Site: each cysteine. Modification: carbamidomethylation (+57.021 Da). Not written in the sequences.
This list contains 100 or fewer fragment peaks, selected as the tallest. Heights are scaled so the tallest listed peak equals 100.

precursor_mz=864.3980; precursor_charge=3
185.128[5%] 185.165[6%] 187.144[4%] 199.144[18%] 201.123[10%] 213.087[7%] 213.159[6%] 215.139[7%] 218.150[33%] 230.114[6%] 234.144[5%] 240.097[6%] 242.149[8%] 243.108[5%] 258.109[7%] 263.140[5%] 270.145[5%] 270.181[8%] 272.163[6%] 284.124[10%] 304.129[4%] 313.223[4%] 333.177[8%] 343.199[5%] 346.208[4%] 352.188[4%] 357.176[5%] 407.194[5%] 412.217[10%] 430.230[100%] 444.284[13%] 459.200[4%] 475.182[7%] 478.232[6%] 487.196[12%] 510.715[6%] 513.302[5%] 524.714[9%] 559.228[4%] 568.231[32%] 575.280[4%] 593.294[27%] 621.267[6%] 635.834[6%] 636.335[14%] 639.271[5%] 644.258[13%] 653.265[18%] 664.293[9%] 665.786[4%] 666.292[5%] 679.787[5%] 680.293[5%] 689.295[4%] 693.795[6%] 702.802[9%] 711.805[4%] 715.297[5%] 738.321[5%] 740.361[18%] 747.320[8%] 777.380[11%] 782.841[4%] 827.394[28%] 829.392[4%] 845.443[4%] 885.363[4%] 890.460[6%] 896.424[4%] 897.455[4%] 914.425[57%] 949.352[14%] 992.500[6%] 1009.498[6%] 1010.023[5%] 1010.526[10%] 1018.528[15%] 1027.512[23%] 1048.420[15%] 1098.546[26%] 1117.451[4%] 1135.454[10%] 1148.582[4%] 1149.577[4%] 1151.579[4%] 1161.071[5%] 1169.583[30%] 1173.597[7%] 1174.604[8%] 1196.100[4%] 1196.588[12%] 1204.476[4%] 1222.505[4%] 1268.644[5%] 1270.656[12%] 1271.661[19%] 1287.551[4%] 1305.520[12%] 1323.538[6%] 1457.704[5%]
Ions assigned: 218.150 [y2]; 333.177 [y3]; 430.230 [y4]; 593.294 [y5]; 740.361 [y6]; 827.394 [y7]; 914.425 [y8]; 1027.512 [y9]; 1098.546 [y10]; 1169.583 [y11]; 1268.644 [y12]; 487.196 [b4]; 949.352 [b8]; 475.182 [b8²⁺]; 1048.420 [b9]; 524.714 [b9²⁺]; 1135.454 [b10]; 568.231 [b10²⁺]; 1323.538 [b12]; 711.805 [b13²⁺]; 747.320 [b14²⁺]; 782.841 [b15²⁺]; 201.123 [y2-NH3]; 412.217 [y4-H2O]; 575.280 [y5-H2O]; 896.424 [y8-H2O]; 1009.498 [y9-H2O]; 1151.579 [y11-H2O]; 1117.451 [b10-H2O]; 559.228 [b10-H2O²⁺]; 1204.476 [b11-H2O]; 1305.520 [b12-H2O]; 653.265 [b12-H2O²⁺]; 702.802 [b13-H2O²⁺]; 738.321 [b14-H2O²⁺]; 459.200 [a4]; 185.128 [internal AL]; 213.087 [internal PD]; 242.149 [internal VAA]; 272.163 [internal TVA]; 284.124 [internal PDA]; 343.199 [internal TVAA]
Proposed peptide: YDAHPMSM(ox)VSSTVAALSSFYPDAK
Probability: 80%
Not ruled out: YDAHPM(ox)SMVSSTVAALSSFYPDAK, probability 20%
The fragments leave the site open.
Source protein: Citrate synthase (gltA, Q1D6L0) | Location: 130-153 | Measured neutral mass: 2590.172 Da

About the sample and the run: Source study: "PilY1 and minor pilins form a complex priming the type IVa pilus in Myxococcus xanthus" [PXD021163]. Organism of origin: Myxococcus xanthus DK 1622. Sample conditions: strain: DK1622 derivative. Digestion: trypsin. Instrument | Q Exactive.